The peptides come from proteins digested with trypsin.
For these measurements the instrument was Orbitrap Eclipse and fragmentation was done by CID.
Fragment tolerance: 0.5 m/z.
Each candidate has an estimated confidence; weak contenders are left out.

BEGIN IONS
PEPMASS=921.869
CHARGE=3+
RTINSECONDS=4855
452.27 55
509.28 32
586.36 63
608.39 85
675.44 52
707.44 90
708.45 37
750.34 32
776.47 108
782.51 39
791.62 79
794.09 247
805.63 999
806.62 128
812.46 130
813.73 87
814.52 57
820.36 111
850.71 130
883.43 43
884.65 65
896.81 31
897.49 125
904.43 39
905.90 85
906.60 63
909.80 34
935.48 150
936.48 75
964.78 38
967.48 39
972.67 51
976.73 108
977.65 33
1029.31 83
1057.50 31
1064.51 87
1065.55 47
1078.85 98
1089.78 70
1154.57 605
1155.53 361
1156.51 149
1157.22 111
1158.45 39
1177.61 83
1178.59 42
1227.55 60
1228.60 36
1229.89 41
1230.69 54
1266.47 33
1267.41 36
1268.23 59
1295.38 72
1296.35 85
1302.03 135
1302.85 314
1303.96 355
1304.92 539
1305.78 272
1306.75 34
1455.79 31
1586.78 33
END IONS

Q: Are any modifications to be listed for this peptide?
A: The answer is yes: a TMTpro tag on the N-terminus and a TMTpro tag on K9.

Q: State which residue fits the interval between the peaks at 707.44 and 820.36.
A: Peak-to-peak difference 112.92; matches leucine or isoleucine (L/I), residue mass 113.08.

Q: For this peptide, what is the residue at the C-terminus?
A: It is arginine (R).

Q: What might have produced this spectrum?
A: [+304.2071]-FGVVLDEIK[+304.2071]PSSAPELQAVR
Conf.: 0.99
Close rivals: nothing close

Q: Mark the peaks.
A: b1+ at 452.27 | b2+ at 509.28 | y5+ at 586.36 | b3+ at 608.39 | b4+ at 707.44 | b4+ 13C at 708.45 | y12++ at 794.09 | b9++ at 805.63 | y7+ at 812.46 | b5+ at 820.36 | y13++ at 850.71 | y8+ at 883.43 | b11++ at 897.49 | y14-H2O++ at 905.90 | b6+ at 935.48 | b6+ 13C at 936.48 | b13-H2O++ at 967.48 | y15++ at 972.67 | b13++ at 976.73 | y16++ at 1029.31 | y10+ at 1057.50 | b7+ at 1064.51 | b7+ 13C at 1065.55 | y17++ at 1078.85 | b15++ at 1089.78 | y11+ at 1154.57 | y11+ 13C at 1155.53 | b8+ at 1177.61 | b8+ 13C at 1178.59 | b19++ at 1295.38 | y12+ at 1586.78

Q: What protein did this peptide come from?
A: Coatomer subunit epsilon (COPE, O14579), residues 66 to 85.